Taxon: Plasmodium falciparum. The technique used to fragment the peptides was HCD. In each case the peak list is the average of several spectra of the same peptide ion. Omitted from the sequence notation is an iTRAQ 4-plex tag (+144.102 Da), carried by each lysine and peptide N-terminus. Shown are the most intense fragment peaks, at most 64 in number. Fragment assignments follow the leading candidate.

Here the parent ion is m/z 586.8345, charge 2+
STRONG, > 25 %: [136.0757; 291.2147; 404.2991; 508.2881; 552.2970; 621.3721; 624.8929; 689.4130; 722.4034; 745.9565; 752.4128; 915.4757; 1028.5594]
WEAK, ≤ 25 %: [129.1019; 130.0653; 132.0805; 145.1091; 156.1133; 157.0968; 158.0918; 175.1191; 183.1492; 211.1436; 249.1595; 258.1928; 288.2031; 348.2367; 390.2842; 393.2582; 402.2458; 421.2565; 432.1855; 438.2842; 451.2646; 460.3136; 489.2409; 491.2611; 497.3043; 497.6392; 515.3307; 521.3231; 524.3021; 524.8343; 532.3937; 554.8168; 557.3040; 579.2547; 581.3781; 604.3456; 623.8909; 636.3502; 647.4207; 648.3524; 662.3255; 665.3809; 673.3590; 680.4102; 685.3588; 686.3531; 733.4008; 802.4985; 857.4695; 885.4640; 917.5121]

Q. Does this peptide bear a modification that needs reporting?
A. No, nothing to report.

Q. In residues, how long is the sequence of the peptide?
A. It has 8 residues.

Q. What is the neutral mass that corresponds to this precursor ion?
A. Neutral mass: 1171.654 Da; formula: (m/z − 1.00728) × 2.

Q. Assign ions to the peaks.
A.
- 175.1191: y1
- 288.2031: y2
- 451.2646: y3
- 508.2881: y4
- 621.3721: y5
- 752.4128: y6
- 915.4757: y7
- 258.1928: b1
- 421.2565: b2
- 552.2970: b3
- 665.3809: b4
- 722.4034: b5
- 885.4640: b6
- 158.0918: y1-NH3
- 491.2611: y4-NH3
- 604.3456: y5-NH3
- 393.2582: a2
- 524.3021: a3
- 857.4695: a6
- 136.0757: Imm-Y
- 145.1091: whole tag

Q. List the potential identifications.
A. LYMLGYIR, very high, 99%

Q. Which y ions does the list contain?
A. y1, y2, y3, y4, y5, y6 and y7.

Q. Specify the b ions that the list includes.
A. b1, b2, b3, b4, b5 and b6.

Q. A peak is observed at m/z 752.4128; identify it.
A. The signal at m/z 752.4128 corresponds to y6, namely the last 6 residues (MLGYIR), charge 1+.